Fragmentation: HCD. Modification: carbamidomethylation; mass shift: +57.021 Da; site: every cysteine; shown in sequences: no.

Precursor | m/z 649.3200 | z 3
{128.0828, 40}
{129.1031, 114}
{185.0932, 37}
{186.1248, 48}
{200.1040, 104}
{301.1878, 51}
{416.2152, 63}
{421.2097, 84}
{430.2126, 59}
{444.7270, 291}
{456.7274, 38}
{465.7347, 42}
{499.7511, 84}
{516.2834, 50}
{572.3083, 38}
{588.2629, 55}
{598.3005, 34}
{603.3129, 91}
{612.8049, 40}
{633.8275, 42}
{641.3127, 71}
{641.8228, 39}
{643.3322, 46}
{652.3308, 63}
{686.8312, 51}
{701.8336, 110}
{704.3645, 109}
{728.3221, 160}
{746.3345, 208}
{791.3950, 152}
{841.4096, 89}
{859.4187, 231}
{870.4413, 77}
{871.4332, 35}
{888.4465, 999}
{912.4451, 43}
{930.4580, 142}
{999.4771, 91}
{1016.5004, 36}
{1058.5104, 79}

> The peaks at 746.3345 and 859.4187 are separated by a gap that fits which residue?
Observed 113.0842, residue mass 113.0841, matched to leucine or isoleucine (L/I).

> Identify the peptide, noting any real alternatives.
- ASEKGDGTLAQPSTSSQGPK - fairly confident

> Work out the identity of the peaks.
mz,ion
301.1878,y3
516.2834,y5
603.3129,y6
704.3645,y7
791.3950,y8
888.4465,y9
444.7270,y9++
1016.5004,y10
416.2152,b4
588.2629,b6
746.3345,b8
859.4187,b9
430.2126,b9++
930.4580,b10
465.7347,b10++
1058.5104,b11
129.1031,y1-H2O
870.4413,y9-H2O
999.4771,y10-NH3
499.7511,y10-H2O++
728.3221,b8-H2O
841.4096,b9-H2O
421.2097,b9-H2O++
912.4451,b10-H2O
456.7274,b10-H2O++
612.8049,b13-H2O++
185.0932,int. PS
186.1248,int. KG
200.1040,int. AQ

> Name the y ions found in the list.
y3, y5, y6, y7, y8, y9 and y10.

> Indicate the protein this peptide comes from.
Myosin light chain kinase 2, skeletal/cardiac muscle (MYLK2, Q9H1R3), residues 58 to 77.

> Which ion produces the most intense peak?
mz=888.4465; ion=y9; description=the last 9 residues (PSTSSQGPK), charge 1+

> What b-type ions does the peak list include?
b4, b6, b8, b9, b10 and b11.